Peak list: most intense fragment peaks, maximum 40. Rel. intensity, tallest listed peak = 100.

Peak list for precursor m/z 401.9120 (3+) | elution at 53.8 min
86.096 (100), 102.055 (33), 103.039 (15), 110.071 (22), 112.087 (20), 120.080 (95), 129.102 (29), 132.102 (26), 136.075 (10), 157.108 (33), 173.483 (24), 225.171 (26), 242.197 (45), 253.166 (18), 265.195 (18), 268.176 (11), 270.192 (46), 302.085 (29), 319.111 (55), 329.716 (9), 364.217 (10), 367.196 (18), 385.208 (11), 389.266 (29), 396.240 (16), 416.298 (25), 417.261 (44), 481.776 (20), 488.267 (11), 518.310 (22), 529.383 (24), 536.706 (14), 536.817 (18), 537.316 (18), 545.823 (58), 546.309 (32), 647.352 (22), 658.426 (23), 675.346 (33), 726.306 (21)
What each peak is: {"86.096": "L/I immonium", "120.080": "F immonium", "270.192": "b2", "242.197": "a2", "417.261": "b3", "102.055": "E immonium", "675.346": "b5", "546.309": "b4", "389.266": "a3", "132.102": "y1", "416.298": "y3", "529.383": "y4", "658.426": "y5", "647.352": "a5", "518.310": "a4", "112.087": "R-17 immonium", "537.316": "b8^2+ M+1", "253.166": "b2-17", "265.195": "y4^2+", "536.817": "b8^2+", "396.240": "parent-17^3+", "329.716": "y5^2+"}
Match: RIFEEIRKI 0.99
Chemical formula: C55H94N16O14
Cleavages seen: 6 of 8
Protein match: Nardilysin (NRDC, O43847)
Location: 540-548
Precursor neutral mass: 1202.714 Da
Order not fixed by the main ion series: R1-I2, R7-K8

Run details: This one is from Homo sapiens. Sample details: run type: fraction series; strain: SK-N-MC expressing HLA-A*02:01; material: cells; health: Ewing sarcoma; treatment: interferon gamma; dose: 100 IU/mL; time: 24 h; extract: HLA class I peptides (bb7.2 immunoprecipitation); fraction: 1. These peptides were analyzed without prior protease digestion. The instrument was Orbitrap Fusion, and the fragmentation method was HCD.